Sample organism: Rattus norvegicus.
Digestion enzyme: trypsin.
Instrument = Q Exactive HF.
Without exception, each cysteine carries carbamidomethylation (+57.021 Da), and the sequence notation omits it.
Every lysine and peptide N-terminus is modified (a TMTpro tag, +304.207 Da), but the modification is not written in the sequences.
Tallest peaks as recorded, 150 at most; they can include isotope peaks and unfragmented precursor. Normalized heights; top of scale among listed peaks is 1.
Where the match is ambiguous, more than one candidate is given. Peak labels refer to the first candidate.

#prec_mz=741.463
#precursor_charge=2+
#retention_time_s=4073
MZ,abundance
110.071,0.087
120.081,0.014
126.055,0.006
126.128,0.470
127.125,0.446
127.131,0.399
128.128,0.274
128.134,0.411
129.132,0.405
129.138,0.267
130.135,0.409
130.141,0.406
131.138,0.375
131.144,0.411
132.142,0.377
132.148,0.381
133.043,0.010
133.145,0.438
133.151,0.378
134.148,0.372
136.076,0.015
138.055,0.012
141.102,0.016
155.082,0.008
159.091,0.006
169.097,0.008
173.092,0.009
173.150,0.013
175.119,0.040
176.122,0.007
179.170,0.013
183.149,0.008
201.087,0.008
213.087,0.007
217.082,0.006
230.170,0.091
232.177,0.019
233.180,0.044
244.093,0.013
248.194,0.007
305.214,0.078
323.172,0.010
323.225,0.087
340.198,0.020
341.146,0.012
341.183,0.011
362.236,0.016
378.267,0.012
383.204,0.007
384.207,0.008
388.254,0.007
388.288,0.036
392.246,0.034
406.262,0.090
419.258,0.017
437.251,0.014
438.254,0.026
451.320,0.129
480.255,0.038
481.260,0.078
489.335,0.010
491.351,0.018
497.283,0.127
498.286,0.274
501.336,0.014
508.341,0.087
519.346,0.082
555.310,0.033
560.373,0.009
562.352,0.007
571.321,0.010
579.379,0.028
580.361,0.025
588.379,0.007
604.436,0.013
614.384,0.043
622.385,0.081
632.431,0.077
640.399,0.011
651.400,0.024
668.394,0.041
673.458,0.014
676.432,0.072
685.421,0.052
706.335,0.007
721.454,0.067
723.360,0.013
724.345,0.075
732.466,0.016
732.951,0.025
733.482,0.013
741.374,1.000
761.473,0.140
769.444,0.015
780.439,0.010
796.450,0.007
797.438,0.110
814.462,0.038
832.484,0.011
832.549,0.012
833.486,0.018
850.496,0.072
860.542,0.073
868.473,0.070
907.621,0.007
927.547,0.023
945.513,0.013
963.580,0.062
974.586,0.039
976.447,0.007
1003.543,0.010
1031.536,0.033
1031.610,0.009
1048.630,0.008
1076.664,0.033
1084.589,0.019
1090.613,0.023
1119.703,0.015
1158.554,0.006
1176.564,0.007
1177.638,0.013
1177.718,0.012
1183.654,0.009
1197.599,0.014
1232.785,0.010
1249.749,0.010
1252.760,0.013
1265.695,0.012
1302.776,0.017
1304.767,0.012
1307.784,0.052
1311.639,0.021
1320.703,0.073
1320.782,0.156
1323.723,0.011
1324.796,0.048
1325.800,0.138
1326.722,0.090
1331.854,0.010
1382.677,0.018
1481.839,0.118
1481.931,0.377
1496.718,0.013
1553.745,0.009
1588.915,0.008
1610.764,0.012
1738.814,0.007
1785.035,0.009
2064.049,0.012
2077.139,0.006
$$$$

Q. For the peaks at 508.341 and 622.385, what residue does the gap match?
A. Subtraction gives 114.044, which matches the residue mass of asparagine (N) (114.043).

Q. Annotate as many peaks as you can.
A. 451.320 (y1 +K) | 508.341 (y2 +G) | 622.385 (y3 +N) | 721.454 (y4 +V) | 850.496 (y5 +E) | 963.580 (y6 +I) | 1076.664 (y7 +I) | 406.262 (b1 +T) | 519.346 (b2 +I) | 632.431 (b3 +I) | 761.473 (b4 +E) | 860.542 (b5 +V) | 974.586 (b6 +N) | 1031.610 (b7 +G) | 832.484 (y5-18) | 501.336 (b2-18) | 378.267 (a1) | 491.351 (a2) | 604.436 (a3) | 733.482 (a4) | 832.549 (a5) | 732.951 (parent-17^2) | 305.214 (whole tag) | 126.128 (reporter) | 127.125 (reporter) | 127.131 (reporter) | 128.128 (reporter) | 128.134 (reporter) | 129.132 (reporter) | 129.138 (reporter) | 130.135 (reporter) | 130.141 (reporter) | 131.138 (reporter) | 131.144 (reporter) | 132.142 (reporter) | 132.148 (reporter) | 133.145 (reporter) | 133.151 (reporter) | 134.148 (reporter)

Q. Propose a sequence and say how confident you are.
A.
* TIIEVNGK, 99%

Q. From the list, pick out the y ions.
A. y1, y2, y3, y4, y5, y6 and y7.

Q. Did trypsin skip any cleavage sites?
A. None were missed.